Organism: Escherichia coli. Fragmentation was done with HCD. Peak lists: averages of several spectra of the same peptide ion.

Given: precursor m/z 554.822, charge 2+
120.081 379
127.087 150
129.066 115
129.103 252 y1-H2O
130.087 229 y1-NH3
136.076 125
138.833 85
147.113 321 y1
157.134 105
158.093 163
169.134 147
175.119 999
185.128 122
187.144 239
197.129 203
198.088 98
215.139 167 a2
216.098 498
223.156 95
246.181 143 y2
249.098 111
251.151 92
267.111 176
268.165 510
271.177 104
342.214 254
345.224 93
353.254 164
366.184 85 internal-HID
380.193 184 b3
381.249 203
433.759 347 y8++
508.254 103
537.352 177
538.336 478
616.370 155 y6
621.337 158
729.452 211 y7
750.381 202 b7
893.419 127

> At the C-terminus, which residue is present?
Lysine [K].

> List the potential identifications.
1. IEHIDAALVK | firm, 99%

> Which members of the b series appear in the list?
b3 and b7.

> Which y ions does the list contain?
y1, y2, y6, y7 and y8.